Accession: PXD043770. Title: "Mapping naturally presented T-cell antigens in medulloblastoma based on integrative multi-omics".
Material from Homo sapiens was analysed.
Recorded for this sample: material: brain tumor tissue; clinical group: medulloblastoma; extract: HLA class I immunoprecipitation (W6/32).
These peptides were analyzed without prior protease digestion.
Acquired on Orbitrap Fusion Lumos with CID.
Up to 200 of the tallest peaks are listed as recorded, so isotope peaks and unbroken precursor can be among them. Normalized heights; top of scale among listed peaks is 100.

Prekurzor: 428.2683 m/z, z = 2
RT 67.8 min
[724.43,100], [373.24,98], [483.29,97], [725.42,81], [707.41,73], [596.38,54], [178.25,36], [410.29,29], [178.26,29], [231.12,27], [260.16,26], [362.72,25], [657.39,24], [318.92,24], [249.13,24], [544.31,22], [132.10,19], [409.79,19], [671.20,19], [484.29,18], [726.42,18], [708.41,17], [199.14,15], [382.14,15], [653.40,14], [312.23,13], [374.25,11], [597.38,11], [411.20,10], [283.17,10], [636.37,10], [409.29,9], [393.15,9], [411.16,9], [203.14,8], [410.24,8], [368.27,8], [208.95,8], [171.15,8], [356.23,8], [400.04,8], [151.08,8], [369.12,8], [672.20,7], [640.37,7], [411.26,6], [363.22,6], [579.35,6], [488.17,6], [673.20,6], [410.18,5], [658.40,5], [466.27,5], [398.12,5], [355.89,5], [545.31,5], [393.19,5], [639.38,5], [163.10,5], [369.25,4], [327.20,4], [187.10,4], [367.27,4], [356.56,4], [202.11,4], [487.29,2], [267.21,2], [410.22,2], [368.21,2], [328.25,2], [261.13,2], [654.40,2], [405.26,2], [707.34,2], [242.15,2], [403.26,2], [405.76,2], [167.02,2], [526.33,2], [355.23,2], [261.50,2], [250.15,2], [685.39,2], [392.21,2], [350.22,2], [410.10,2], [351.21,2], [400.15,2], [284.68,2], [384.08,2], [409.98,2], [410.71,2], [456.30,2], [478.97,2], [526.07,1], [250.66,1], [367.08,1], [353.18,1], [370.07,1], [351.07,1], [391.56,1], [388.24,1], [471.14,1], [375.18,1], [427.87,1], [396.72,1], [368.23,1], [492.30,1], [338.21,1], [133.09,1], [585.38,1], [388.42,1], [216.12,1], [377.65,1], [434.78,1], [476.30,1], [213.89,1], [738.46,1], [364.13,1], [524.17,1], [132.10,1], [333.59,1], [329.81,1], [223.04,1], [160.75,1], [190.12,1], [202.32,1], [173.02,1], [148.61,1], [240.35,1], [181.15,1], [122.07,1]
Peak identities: 132.10 (y(1)+ +L) | 203.14 (y(2)+ +A) | 260.16 (y(3)+ +G) | 373.24 (y(4)+ +I) | 487.29 (y(5)+ +N) | 544.31 (y(6)+ +G) | 657.39 (y(7)+ +I) | 199.14 (b(2)+ +VV) | 312.23 (b(3)+ +I) | 369.25 (b(4)+ +G) | 483.29 (b(5)+ +N) | 596.38 (b(6)+ +I) | 653.40 (b(7)+ +G) | 724.43 (b(8)+ +A) | 242.15 (y(3)-H2O+) | 355.23 (y(4)-H2O+) | 640.37 (y(7)-NH3+) | 466.27 (b(5)-NH3+) | 579.35 (b(6)-NH3+) | 636.37 (b(7)-NH3+) | 707.41 (b(8)-NH3+) | 171.15 (a(2)+) | 374.25 (y(4)+ M+1) | 484.29 (b(5)+ M+1) | 545.31 (y(6)+ M+1) | 597.38 (b(6)+ M+1) | 654.40 (b(7)+ M+1) | 658.40 (y(7)+ M+1) | 708.41 (b(8)-NH3+ M+1)
Interpretation: VVIGNIGAL
Assignment confidence: 99%
Modifications: none | Monoisotopic mass: 854.5226 Da | Explained intensity: 52% | Protein match: Interferon alpha-inducible protein 6 (IFI6, P09912) | Organism: Homo sapiens | Neutral mass: 854.522 Da